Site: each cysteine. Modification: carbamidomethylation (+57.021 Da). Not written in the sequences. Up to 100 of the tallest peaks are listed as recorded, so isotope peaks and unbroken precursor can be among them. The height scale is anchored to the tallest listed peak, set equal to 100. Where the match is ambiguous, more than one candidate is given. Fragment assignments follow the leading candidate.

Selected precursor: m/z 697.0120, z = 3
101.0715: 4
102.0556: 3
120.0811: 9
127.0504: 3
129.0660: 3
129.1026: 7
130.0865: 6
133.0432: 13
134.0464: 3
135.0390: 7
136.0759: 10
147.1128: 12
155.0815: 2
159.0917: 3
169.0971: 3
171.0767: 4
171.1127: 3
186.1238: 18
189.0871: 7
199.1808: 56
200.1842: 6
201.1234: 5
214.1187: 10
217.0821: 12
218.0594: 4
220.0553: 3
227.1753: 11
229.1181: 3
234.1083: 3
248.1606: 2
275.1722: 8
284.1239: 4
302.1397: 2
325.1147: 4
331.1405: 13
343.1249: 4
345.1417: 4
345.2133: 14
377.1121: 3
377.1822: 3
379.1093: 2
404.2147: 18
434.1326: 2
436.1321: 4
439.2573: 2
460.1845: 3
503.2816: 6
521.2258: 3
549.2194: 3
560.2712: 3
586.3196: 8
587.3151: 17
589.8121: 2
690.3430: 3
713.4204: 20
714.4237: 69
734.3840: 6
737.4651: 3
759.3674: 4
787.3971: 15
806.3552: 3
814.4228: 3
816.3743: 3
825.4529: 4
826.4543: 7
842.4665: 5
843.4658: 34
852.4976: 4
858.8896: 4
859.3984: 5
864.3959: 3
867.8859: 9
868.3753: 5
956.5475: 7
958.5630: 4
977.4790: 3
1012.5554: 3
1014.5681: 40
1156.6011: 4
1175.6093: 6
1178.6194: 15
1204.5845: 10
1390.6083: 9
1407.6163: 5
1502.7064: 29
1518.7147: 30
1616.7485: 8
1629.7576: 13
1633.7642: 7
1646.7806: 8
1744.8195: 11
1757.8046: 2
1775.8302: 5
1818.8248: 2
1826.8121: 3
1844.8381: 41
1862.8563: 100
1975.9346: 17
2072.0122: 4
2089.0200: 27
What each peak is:
- 1862.8563: y17
- 199.1808: a2
- 1844.8381: y17-H2O
- 1518.7147: y14
- 1502.7064: b14
- 2089.0200: precursor
- 1975.9346: y18
- 587.3151: y5
- 345.2133: y3
- 1629.7576: y15-NH3
- 147.1128: y1
- 1744.8195: b16
- 227.1753: b2
- 1616.7485: b15
- 1646.7806: y15
- 129.1026: y1-H2O
- 200.1842: a2 isotope
- 130.0865: y1-NH3
- 1775.8302: y16
- 345.1417: internal SEQ
- 101.0715: immonium Q
- 102.0556: immonium E
- 248.1606: y2
- 1757.8046: y16-H2O
ID: LISEQPVAQNLVGDNQPTK and a calcium ion in place of two protons (+37.947 Da), position not fixed by the fragments
ID confidence: 90%
Alternatives: n/a
Organism: Trypanosoma brucei; Measured neutral mass: 2088.014 Da

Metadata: Taxonomy: Trypanosoma brucei. Recorded for this sample: material: cells; time: bloodstream form. Peptides were generated by digestion with trypsin. Instrument: Q Exactive. These are deconvoluted peaks, so an ion of higher charge, the precursor included, can appear at its 1+ m/z.